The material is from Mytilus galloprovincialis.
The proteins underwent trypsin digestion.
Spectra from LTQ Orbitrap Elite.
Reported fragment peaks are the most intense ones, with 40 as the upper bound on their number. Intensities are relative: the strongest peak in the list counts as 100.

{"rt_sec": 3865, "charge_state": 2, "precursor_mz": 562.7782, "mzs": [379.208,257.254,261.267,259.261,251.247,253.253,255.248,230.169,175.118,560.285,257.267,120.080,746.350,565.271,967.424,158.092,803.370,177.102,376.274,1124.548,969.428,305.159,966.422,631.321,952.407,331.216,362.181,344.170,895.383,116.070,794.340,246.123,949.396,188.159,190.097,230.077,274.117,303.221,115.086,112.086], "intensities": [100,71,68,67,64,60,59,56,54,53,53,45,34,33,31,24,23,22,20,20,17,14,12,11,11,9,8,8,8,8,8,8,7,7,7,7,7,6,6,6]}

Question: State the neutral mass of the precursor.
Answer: Subtract 1.00728 from the m/z and multiply the result by 2: 1123.542 Da.

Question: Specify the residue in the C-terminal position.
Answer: That is arginine (R).

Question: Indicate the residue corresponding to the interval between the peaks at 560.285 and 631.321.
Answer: The spacing comes out at 71.036. That corresponds to alanine (A), residue mass 71.037.

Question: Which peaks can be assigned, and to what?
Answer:
* 175.12 = y1
* 379.21 = y3
* 565.27 = y5
* 794.34 = y7
* 331.22 = b1
* 560.29 = b3
* 631.32 = b4
* 746.35 = b5
* 803.37 = b6
* 158.09 = y1-NH3
* 305.16 = y2-NH3
* 362.18 = y3-NH3
* 303.22 = a1
* 1124.55 = precursor
* 112.09 = immonium R-NH3
* 120.08 = immonium F
* 230.17 = intact tag

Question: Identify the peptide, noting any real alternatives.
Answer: [TMT6plex]-TNDADGFR
ID confidence: 99%

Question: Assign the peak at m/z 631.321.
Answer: The peak at m/z 631.321 is b4: the first 4 residues (TNDA), charge 1+.

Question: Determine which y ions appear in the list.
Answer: y1, y3, y5 and y7.

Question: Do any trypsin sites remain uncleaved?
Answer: No.